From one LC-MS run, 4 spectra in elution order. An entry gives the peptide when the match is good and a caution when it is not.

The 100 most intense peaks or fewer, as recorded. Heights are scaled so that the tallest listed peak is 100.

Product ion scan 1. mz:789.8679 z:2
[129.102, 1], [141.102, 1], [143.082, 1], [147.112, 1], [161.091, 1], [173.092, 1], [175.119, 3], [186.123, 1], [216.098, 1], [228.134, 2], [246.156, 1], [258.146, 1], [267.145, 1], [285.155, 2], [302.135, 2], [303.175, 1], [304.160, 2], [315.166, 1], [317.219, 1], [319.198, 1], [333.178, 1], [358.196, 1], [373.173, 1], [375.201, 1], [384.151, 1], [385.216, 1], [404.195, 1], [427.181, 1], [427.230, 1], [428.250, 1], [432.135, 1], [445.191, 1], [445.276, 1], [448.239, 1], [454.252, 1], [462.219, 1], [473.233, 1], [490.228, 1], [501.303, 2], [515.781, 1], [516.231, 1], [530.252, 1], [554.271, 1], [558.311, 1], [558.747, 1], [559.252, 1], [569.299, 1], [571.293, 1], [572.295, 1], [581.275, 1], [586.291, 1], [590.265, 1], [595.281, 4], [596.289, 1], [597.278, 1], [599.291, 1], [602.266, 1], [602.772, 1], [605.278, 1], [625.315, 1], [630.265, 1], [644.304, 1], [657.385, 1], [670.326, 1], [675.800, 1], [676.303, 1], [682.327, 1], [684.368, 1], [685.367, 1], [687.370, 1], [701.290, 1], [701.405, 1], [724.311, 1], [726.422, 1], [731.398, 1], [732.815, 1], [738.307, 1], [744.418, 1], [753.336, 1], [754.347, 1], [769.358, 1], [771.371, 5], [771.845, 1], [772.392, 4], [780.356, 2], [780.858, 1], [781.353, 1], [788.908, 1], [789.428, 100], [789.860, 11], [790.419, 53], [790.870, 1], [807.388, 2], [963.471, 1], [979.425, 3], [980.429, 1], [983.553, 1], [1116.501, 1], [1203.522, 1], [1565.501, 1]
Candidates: {"LNFSHGDHSEHAAR with an M+1 precursor": "near certain, 99%"}
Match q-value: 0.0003; Stretches of unproven order: G6-D7, S9-E10, H11-A12
Fragment annotation: 979.425 (y9), 175.119 (y1), 807.388 (y7), 228.134 (b2), 780.356 (p-H2O++), 558.747 (y10++), 1116.501 (y10), 602.266 (y11++), 454.252 (y4), 781.353 (p-H2O++ 13C2), 780.858 (p-H2O++ 13C), 404.195 (y7++), 670.326 (y6), 676.303 (y12++ 13C), 559.252 (y10++ 13C), 675.800 (y12++), 732.815 (y13++), 602.772 (y11++ 13C), 980.429 (y9 13C), 246.156 (y2), 1203.522 (y11), 724.311 (y13-NH3++), 599.291 (b5), 581.275 (b5-H2O), 490.228 (y9++), 375.201 (b3), 753.336 (b7-H2O)

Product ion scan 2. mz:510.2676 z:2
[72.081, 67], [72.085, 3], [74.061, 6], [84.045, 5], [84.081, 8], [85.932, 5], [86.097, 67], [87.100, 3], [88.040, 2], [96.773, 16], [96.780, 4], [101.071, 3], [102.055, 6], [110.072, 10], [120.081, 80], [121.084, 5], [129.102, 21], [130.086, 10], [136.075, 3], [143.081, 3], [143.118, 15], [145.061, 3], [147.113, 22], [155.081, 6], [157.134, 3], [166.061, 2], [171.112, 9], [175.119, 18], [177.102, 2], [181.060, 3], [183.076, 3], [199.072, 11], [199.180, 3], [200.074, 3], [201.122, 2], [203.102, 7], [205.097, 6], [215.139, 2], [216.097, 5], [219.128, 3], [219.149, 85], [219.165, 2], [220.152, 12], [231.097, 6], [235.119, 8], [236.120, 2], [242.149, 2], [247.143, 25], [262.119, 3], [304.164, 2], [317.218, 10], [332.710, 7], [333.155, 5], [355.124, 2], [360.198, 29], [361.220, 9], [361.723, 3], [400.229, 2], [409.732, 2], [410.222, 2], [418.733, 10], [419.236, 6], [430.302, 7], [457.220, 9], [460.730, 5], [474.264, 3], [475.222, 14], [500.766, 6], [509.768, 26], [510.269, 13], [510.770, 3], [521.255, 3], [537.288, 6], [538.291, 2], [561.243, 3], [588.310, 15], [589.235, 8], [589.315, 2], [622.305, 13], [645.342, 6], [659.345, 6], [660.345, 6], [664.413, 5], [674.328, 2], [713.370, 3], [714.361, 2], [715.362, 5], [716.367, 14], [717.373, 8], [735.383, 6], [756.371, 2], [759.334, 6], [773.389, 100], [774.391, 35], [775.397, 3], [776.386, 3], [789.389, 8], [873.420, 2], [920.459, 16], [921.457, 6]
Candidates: {"VFGGALDGQR": "near certain, 99%"}
Mass error: +1.0 ppm; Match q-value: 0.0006; Stretches of unproven order: G8-Q9
Fragment annotation: 773.389 (y8), 219.149 (a2), 120.081 (imm F), 86.097 (imm L/I), 72.081 (imm V), 774.391 (y8 13C), 360.198 (y3), 247.143 (b2), 175.119 (y1), 920.459 (y9), 588.310 (y5), 716.367 (y7), 475.222 (y4), 510.269 (p++), 220.152 (a2 13C), 457.220 (y4-H2O), 717.373 (y7 13C), 921.457 (y9 13C), 205.097 (internal FG), 659.345 (y6), 121.084 (imm F 13C), 460.730 (y9++), 84.045 (imm Q-NH3), 333.155 (internal FGGA), 101.071 (imm Q), 510.770 (p++ 13C), 87.100 (imm L/I 13C), 775.397 (y8 13C2), 262.119 (internal FGG), 242.149 (internal GAL), 177.102 (internal FG-CO), 304.164 (b3), 88.040 (imm D), 589.315 (y5 13C)

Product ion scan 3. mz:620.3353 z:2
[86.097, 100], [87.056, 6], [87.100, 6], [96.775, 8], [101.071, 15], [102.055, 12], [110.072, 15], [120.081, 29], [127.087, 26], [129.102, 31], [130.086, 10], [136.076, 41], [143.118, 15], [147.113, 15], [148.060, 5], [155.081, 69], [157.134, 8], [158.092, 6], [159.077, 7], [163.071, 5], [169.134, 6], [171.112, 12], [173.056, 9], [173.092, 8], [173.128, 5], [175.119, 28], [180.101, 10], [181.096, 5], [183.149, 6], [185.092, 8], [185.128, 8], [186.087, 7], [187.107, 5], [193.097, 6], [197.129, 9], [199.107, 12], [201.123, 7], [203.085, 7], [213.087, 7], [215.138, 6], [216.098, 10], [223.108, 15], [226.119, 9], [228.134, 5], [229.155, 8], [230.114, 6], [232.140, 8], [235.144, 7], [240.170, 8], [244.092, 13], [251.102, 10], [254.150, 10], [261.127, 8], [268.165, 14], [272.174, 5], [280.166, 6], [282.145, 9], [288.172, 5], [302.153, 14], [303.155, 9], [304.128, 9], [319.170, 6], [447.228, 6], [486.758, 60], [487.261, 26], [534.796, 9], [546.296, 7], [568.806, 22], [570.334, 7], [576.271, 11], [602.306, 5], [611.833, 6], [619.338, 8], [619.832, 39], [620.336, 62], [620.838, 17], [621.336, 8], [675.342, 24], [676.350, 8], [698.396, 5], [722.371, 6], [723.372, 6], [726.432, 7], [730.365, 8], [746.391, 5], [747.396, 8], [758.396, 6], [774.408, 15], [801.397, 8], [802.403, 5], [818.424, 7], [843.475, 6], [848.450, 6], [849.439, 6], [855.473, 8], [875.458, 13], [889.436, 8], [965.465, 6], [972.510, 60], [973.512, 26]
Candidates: {"GPLPTVVEQSGR": "near certain, 99%"}
Mass error: -4.7 ppm; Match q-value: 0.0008; Stretches of unproven order: G1-P2
Fragment annotation: 86.097 (imm L/I), 155.081 (b2), 620.336 (p++), 486.758 (y9++), 972.510 (y9), 175.119 (y1), 487.261 (y9++ 13C), 973.512 (y9 13C), 127.087 (a2), 675.342 (y6), 620.838 (p++ 13C), 101.071 (imm Q), 774.408 (y7), 268.165 (b3), 875.458 (y8), 199.107 (internal PT), 102.055 (imm E), 171.112 (internal PT-CO), 576.271 (y5), 216.098 (internal QS), 232.140 (y2), 240.170 (a3), 621.336 (p++ 13C2), 676.350 (y6 13C), 201.123 (internal TV), 87.100 (imm L/I 13C), 447.228 (y4), 158.092 (y1-NH3), 319.170 (y3), 173.128 (internal TV-CO), 181.096 (internal PT-H2O)

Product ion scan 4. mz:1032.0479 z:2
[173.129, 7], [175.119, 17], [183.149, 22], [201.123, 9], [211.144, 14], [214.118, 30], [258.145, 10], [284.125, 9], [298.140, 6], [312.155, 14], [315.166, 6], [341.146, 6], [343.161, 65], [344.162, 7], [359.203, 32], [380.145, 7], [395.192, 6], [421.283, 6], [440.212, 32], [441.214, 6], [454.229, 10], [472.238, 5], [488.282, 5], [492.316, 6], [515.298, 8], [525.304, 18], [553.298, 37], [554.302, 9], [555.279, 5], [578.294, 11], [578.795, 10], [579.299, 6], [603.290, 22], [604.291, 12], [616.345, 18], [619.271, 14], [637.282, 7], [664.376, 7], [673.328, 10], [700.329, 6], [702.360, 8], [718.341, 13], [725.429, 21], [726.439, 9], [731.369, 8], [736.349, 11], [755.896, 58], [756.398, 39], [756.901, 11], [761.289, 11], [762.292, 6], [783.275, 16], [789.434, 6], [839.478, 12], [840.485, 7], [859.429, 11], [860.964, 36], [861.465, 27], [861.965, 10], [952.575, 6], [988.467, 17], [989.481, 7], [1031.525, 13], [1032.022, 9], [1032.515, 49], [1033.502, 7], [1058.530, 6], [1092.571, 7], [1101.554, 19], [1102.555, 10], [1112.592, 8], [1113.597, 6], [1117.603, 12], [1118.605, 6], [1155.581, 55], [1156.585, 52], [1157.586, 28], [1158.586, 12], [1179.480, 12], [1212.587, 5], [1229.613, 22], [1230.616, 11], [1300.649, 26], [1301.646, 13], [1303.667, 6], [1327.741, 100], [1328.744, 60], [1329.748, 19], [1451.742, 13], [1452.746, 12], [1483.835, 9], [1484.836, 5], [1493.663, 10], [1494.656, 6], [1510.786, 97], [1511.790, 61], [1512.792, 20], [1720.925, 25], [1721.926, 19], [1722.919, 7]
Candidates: {"(cam)-VGEPLPLAQLEQDGAELAR": "toss-up, 40%", "something unlisted": "toss-up, 60%"}
Fragment annotation: 1510.786 (y14), 343.161 (b3), 1511.790 (y14 13C), 755.896 (y14++), 756.398 (y14++ 13C), 553.298 (b5), 860.964 (y16++), 440.212 (b4), 214.118 (b2), 861.465 (y16++ 13C), 1300.649 (y12), 1720.925 (y16), 183.149 (internal PL-CO), 1229.613 (y11), 1512.792 (y14 13C2), 1101.554 (y10), 1721.926 (y16 13C), 616.345 (y6), 525.304 (a5), 988.467 (y9), 175.119 (y1), 211.144 (internal PL), 1301.646 (y12 13C), 1230.616 (y11 13C), 859.429 (y8), 756.901 (y14++ 13C2), 861.965 (y16++ 13C2), 1102.555 (y10 13C), 554.302 (b5 13C), 284.125 (internal GEP), 731.369 (y7), 1722.919 (y16 13C2), 344.162 (b3 13C), 315.166 (a3), 441.214 (b4 13C), 421.283 (internal PLPL), 492.316 (internal PLPLA), 1212.587 (y11-NH3), 488.282 (y4)

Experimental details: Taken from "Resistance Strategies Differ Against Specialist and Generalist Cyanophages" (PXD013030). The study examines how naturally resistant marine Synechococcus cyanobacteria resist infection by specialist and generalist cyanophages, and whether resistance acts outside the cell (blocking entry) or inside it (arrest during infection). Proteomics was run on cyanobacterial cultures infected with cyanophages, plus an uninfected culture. The digestion used trypsin. Instrument and fragmentation method: Q Exactive, HCD.